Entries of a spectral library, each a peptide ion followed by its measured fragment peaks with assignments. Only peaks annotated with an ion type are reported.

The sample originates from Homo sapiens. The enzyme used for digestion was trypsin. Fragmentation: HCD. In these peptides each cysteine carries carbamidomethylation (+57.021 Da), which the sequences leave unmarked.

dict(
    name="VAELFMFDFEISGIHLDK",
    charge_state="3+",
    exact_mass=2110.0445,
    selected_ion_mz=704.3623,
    peak_list={120.08: (94.0, "imm F"), 129.10: (22.2, "y1-H2O"), 130.09: (22.9, "y1-NH3"), 143.12: (88.3, "a2"), 171.11: (96.6, "b2"), 201.09: (24.2, "AE internal"), 215.14: (25.2, "EL-CO internal"), 243.14: (25.8, "EL internal"), 300.16: (100.0, "b3"), 390.21: (26.7, "ELF internal"), 394.15: (24.6, "MFD internal"), 512.29: (55.2, "y4"), 682.40: (50.5, "y6"), 769.42: (93.4, "y7"), 882.51: (62.1, "y8"), 1011.55: (53.1, "y9"), 1158.63: (60.1, "y10"), 1273.66: (81.5, "y11"), 1420.72: (27.1, "y12")}
)
Confidence: 0.99

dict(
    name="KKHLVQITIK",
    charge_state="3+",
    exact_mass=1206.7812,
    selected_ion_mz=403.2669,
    peak_list={110.07: (19.2, "imm H"), 129.10: (75.7, "b2²⁺"), 130.09: (61.1, "y1-NH3"), 147.11: (75.0, "y1"), 240.17: (30.8, "b2-NH3"), 245.66: (14.3, "b4-NH3²⁺"), 251.15: (17.8, "HL internal"), 260.20: (31.7, "y2"), 292.69: (14.5, "y5-H2O²⁺"), 295.19: (21.3, "b5-NH3²⁺"), 303.71: (31.1, "b5²⁺"), 359.22: (35.5, "b6-NH3²⁺"), 361.24: (60.7, "y3"), 367.74: (15.2, "b6²⁺"), 394.25: (16.6, "b3"), 397.59: (92.6, "p-NH3³⁺"), 465.80: (20.3, "b8-H2O²⁺"), 466.29: (23.3, "b8-NH3²⁺"), 474.33: (60.0, "y4"), 474.80: (20.3, "b8²⁺"), 476.30: (53.2, "y8²⁺"), 507.34: (20.6, "b4"), 540.35: (19.9, "y9²⁺"), 584.38: (27.6, "y5-H2O"), 585.36: (66.2, "y5-NH3"), 602.39: (100.0, "y5"), 701.45: (38.0, "y6"), 814.54: (14.0, "y7")}
)
Confidence: 0.99

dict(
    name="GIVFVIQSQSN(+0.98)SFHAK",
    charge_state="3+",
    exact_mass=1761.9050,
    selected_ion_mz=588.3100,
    peak_list={110.07: (21.4, "imm H"), 120.08: (53.7, "imm F"), 129.10: (62.6, "y1-H2O"), 143.12: (100.0, "a2"), 147.11: (11.8, "y1"), 171.11: (67.4, "b2"), 200.14: (19.4, "y2-H2O"), 270.18: (38.7, "b3"), 346.22: (29.4, "VFV internal"), 355.21: (16.4, "y3"), 417.25: (11.7, "b4"), 558.76: (23.7, "y10-H2O²⁺"), 559.26: (25.4, "y10-NH3²⁺"), 624.31: (27.0, "y11²⁺"), 704.34: (29.1, "y6"), 747.38: (18.8, "y13²⁺"), 791.37: (51.9, "y7"), 902.41: (12.1, "y8-NH3"), 1006.47: (81.5, "y9"), 1117.50: (28.1, "y10-NH3"), 1134.53: (26.3, "y10"), 1247.61: (16.0, "y11")}
)
Confidence: 0.99